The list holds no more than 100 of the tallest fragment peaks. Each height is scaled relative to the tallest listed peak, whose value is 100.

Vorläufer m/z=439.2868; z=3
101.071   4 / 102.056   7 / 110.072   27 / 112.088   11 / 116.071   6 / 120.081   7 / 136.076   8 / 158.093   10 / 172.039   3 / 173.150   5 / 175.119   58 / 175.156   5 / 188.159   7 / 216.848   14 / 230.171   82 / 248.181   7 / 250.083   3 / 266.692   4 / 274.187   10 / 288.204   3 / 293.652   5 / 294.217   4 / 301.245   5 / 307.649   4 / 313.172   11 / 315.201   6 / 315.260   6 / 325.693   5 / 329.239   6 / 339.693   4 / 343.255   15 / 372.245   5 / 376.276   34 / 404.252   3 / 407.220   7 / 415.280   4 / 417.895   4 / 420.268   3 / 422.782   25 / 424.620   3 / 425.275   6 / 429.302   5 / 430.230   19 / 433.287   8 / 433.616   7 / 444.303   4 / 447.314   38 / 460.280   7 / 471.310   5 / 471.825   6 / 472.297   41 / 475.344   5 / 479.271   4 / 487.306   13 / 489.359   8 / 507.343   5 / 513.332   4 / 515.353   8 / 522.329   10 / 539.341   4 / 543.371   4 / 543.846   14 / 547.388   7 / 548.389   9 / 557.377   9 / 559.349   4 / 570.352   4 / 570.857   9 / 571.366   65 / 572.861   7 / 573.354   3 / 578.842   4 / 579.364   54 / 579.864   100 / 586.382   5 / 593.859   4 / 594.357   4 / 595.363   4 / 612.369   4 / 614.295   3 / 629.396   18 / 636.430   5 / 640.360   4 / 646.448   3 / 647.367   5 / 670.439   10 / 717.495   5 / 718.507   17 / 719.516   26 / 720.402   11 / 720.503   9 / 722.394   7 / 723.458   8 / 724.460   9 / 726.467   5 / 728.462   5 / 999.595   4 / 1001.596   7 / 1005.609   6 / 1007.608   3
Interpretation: [TMT6plex]-IEVVNRK[TMT6plex] (confidence 45%); else [TMT6plex]-LEVVNK[TMT6plex]R (confidence 40%); else other (confidence 15%)
The fragments do not clearly separate these candidates.
Measured neutral mass: 1314.839 Da
Peak labels (top candidate):
immonium E: 102.056
immonium R-NH3: 112.088
whole tag: 230.171
y2++: 266.692
y3-NH3++: 315.201
a1: 315.260
b1: 343.255
y1: 376.276
y5++: 422.782
precursor-H2O+++: 433.287
precursor-NH3+++: 433.616
a2: 444.303
b2: 472.297
y6++: 487.306
y2-NH3: 515.353
a3: 543.371
b3: 571.366
y3-NH3: 629.396
b4: 670.439
y4-NH3: 728.462

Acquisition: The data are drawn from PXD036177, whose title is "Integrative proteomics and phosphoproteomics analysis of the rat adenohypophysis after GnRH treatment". The sample material stems from Rattus norvegicus. Experimental condition: material: adenohypophysis; multiplexed conditions: negative control and GnRH (gonadorelin) treated. Cleavage enzyme: trypsin. Mass spectrometer Q Exactive HF, fragmentation HCD.